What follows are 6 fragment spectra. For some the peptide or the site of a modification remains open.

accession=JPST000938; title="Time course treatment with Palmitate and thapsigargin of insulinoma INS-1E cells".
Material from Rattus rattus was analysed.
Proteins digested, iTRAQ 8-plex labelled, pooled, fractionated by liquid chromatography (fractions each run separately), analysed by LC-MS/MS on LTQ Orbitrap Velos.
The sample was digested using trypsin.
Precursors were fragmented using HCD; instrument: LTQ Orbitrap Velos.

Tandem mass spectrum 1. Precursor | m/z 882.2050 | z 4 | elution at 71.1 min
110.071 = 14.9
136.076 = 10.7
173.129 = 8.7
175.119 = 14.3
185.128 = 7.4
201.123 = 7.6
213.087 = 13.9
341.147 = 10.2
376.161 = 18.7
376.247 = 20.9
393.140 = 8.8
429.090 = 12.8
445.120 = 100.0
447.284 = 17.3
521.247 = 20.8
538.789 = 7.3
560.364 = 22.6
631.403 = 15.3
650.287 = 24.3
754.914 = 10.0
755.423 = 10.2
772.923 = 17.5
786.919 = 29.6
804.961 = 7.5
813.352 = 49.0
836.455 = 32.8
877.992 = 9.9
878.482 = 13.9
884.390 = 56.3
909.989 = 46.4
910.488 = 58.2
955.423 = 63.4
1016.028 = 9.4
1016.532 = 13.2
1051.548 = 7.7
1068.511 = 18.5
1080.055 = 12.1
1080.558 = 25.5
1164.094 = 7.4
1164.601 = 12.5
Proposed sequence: [+304.2054]-AALAGGTTM[+15.9949]ILDHVFPDAGVSLLAAYEQW[+31.9898]R
Match probability: 0.80
Other candidates: [+304.2054]-AALAGGTTMILDH[+15.9949]VFPDAGVSLLAAYEQW[+31.9898]R, 0.05
Explained peaks (top candidate): 110.071 -> Imm-H | 136.076 -> Imm-Y | 173.129 -> internal SL-CO | 175.119 -> y1 | 185.128 -> internal AL | 201.123 -> internal SL | 213.087 -> internal PD | 341.147 -> internal PDAG | 376.161 -> y2-NH3 | 376.247 -> b1 | 447.284 -> b2 | 521.247 -> y3 | 560.364 -> b3 | 631.403 -> b4 | 650.287 -> y4 | 786.919 -> b13^2+ | 813.352 -> y5 | 836.455 -> b14^2+ | 884.390 -> y6 | 909.989 -> b15^2+ | 910.488 -> b15^2+ 13C | 955.423 -> y7 | 1016.028 -> b17^2+ | 1016.532 -> b17^2+ 13C | 1051.548 -> b18^2+ | 1068.511 -> y8 | 1080.055 -> b19^2+ | 1080.558 -> b19^2+ 13C | 1164.094 -> b21-H2O^2+ | 1164.601 -> b21-H2O^2+ 13C

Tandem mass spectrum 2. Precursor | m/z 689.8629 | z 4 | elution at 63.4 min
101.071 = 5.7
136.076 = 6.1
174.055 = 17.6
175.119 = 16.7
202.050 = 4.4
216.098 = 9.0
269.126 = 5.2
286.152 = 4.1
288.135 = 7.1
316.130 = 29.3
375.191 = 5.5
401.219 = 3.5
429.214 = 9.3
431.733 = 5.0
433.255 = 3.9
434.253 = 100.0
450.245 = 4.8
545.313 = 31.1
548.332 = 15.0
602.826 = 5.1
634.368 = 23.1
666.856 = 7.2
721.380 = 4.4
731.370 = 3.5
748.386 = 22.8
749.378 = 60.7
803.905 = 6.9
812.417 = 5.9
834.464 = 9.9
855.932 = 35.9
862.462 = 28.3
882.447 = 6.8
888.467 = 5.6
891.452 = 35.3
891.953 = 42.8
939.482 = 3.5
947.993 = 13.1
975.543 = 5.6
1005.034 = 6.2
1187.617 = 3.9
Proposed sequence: [+304.2054]-EPW[+31.9898]LLASQYQDAIRDALFQR
Match probability: 0.80
Other candidates: [+304.2054]-EPW[+31.9898]LLASQYQDAIDRALFQR, 0.05
Explained peaks (top candidate): 101.071 -> Imm-Q | 136.076 -> Imm-Y | 175.119 -> y1 | 216.098 -> internal SQ | 286.152 -> y2-NH3 | 288.135 -> internal PW[+31.9898]-CO | 316.130 -> internal PW[+31.9898] | 429.214 -> internal PW[+31.9898]L | 434.253 -> b1 | 450.245 -> y3 | 545.313 -> y9^2+ | 602.826 -> y10^2+ | 634.368 -> y5 | 666.856 -> y11^2+ | 721.380 -> a3 | 731.370 -> b3-H2O | 748.386 -> y12^2+ | 749.378 -> b3 | 803.905 -> y13-NH3^2+ | 812.417 -> y13^2+ | 834.464 -> a4 | 855.932 -> y14^2+ | 862.462 -> b4 | 882.447 -> y15-H2O^2+ | 888.467 -> y7-NH3 | 891.452 -> y15^2+ | 891.953 -> y15^2+ 13C | 939.482 -> y16-NH3^2+ | 947.993 -> y16^2+ | 975.543 -> b5 | 1187.617 -> y10-NH3

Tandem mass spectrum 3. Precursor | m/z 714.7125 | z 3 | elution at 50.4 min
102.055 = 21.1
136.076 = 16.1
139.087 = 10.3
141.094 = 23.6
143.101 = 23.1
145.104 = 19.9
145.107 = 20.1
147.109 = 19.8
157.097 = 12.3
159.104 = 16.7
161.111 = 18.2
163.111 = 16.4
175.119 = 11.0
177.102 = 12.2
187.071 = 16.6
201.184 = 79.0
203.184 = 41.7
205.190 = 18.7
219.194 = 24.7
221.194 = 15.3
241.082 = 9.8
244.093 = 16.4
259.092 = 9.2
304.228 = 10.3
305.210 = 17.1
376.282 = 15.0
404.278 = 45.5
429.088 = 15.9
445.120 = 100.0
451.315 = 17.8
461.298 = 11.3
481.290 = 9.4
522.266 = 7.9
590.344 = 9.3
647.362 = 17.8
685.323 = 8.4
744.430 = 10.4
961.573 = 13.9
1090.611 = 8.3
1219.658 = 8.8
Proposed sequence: [+304.2054]-VGEGFEEETVD[-18.0106]GRK[+304.2054]
Match probability: 0.70
Other candidates: [+304.2054]-VGEGFEEET[-18.0106]VDGRK[+304.2054], 0.15
Explained peaks (top candidate): 102.055 -> Imm-E | 244.093 -> internal GEG | 305.210 -> intact tag | 376.282 -> a1 | 404.278 -> b1 | 451.315 -> y1 | 461.298 -> b2 | 481.290 -> y6^2+ | 590.344 -> b3 | 647.362 -> b4 | 744.430 -> y4-NH3 | 961.573 -> y6 | 1090.611 -> y7 | 1219.658 -> y8

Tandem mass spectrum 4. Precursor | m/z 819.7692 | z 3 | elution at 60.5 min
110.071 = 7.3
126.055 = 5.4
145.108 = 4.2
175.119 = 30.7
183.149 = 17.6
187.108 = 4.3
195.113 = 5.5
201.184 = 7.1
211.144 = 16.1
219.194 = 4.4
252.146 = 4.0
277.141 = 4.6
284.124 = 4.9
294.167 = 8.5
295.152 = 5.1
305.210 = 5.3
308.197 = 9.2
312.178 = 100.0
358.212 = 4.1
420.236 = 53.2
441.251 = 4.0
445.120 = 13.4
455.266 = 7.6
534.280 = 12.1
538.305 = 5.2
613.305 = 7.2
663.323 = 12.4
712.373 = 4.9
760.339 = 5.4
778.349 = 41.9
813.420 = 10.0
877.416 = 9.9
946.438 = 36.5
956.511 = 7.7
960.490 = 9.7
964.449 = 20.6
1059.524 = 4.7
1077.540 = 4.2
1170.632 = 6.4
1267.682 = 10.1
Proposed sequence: [+304.2054]-N[+0.9840]NEDVSIIPPLFTVSVDHR
Match probability: 0.95
Modifications: an iTRAQ 8-plex tag on the N-terminus and deamidation on N1 | Chemical formula: C102[13C]7H173N28[15N]O35 | Precursor mass error: +0.1 ppm | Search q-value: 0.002
Explained peaks: 110.071 -> Imm-H | 175.119 -> y1 | 183.149 -> internal IP-CO | 187.108 -> internal VS | 195.113 -> internal PP | 211.144 -> internal IP | 294.167 -> y2-H2O | 295.152 -> y2-NH3 | 305.210 -> intact tag | 308.197 -> internal IPP | 312.178 -> y2 | 358.212 -> internal PLF | 420.236 -> b1 | 455.266 -> internal PPLF | 534.280 -> b2 | 613.305 -> y5 | 663.323 -> b3 | 712.373 -> y6 | 760.339 -> b4-H2O | 778.349 -> b4 | 813.420 -> y7 | 877.416 -> b5 | 946.438 -> b6-H2O | 960.490 -> y8 | 964.449 -> b6 | 1059.524 -> b7-H2O | 1077.540 -> b7 | 1170.632 -> y10 | 1267.682 -> y11

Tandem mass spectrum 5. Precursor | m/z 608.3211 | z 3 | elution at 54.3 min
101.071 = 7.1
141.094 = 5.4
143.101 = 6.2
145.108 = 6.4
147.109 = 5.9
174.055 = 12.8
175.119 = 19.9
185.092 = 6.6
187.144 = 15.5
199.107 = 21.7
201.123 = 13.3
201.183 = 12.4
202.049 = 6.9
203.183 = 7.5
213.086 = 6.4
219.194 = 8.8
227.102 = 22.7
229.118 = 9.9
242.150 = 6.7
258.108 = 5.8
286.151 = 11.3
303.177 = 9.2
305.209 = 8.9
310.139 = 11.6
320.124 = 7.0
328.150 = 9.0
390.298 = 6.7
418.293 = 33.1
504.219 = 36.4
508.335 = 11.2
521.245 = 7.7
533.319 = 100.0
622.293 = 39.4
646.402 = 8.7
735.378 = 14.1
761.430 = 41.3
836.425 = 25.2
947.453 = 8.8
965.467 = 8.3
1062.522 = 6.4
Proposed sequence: [+304.2054]-LDIDPETITW[+31.9898]QR
Match probability: 0.90
Modifications: an iTRAQ 8-plex tag on the N-terminus and dioxidation on W10 | Chemical formula: C73[13C]7H127N20[15N]O27 | Precursor mass error: -0.0 ppm | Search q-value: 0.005
Explained peaks: 101.071 -> Imm-Q | 175.119 -> y1 | 185.092 -> internal DP-CO | 199.107 -> internal PE-CO | 201.123 -> internal DI-CO | 213.086 -> internal DP | 227.102 -> internal PE | 229.118 -> internal DI | 286.151 -> y2-NH3 | 303.177 -> y2 | 305.209 -> intact tag | 310.139 -> internal PET-H2O | 320.124 -> internal TW[+31.9898] | 328.150 -> internal PET | 390.298 -> a1 | 418.293 -> b1 | 504.219 -> y3-NH3 | 521.245 -> y3 | 533.319 -> b2 | 622.293 -> y4 | 646.402 -> b3 | 735.378 -> y5 | 761.430 -> b4 | 836.425 -> y6 | 947.453 -> y7-H2O | 965.467 -> y7 | 1062.522 -> y8

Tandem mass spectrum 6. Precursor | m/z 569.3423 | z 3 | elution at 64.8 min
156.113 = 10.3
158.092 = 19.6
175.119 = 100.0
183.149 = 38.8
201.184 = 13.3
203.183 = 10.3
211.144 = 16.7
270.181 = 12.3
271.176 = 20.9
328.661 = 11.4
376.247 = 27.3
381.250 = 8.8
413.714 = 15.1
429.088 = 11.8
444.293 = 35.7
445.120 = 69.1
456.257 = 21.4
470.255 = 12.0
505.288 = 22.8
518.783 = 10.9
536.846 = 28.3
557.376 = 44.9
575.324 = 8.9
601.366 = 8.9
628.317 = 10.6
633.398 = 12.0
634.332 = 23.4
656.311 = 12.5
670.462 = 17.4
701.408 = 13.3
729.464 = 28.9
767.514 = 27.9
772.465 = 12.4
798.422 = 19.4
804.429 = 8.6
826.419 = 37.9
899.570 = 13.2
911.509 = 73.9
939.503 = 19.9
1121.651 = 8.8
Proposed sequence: [+304.2054]-AEELGLPILGVLR with a sodium ion in place of a proton (+21.982 Da) (unlocalised)
Match probability: 0.90
Explained peaks: 158.092 -> y1-NH3 | 175.119 -> y1 | 183.149 -> internal LP-CO | 211.144 -> internal LP | 270.181 -> internal LGV | 271.176 -> y2-NH3 | 376.247 -> b1 | 381.250 -> internal LGLP | 444.293 -> y4 | 505.288 -> b2 | 557.376 -> y5 | 601.366 -> y11^2+ | 628.317 -> a3 | 656.311 -> b3 | 670.462 -> y6 | 767.514 -> y7 | 798.422 -> a5 | 826.419 -> b5 | 911.509 -> a6 | 939.503 -> b6